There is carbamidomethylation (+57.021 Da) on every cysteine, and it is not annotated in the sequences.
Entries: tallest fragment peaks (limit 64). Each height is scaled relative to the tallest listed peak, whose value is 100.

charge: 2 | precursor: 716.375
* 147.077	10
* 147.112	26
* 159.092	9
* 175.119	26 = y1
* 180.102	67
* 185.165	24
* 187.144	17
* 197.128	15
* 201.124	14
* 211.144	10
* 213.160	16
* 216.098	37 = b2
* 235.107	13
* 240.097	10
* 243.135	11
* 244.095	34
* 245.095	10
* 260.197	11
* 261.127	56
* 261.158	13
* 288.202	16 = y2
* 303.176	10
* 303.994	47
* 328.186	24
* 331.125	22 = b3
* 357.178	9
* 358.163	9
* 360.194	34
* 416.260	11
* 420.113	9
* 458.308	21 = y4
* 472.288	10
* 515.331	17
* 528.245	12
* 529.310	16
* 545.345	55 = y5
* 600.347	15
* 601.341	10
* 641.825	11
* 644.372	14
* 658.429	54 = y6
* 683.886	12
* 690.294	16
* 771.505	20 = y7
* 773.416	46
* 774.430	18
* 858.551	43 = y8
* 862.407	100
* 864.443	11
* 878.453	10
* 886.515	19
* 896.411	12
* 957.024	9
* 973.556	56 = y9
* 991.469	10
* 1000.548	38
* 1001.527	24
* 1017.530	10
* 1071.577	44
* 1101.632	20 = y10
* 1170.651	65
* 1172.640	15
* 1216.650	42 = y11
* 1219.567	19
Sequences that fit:
1) TNDQDSLISGILR [near certain]
Modifications: none | Chemical formula: C59H102N18O23 | Calculated mass: 1430.7365 Da | Explained intensity: 27% | Backbone bonds with an ion: 10 of 12 | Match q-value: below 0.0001 | From protein: TBC1 domain family member 15 (TBC1D15, A0A3Q1MTW0) | Location: 27-39 | Organism: Bos taurus | Order not fixed by the main ion series: T1-N2, G10-I11

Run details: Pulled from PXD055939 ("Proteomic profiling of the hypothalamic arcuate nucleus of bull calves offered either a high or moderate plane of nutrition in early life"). Sample origin: Bos taurus. The sample: material: hypothalamic arcuate nucleus. Proteins were proteolysed with trypsin. The peptide ions were fragmented by HCD; the mass spectrometer was Q Exactive HF.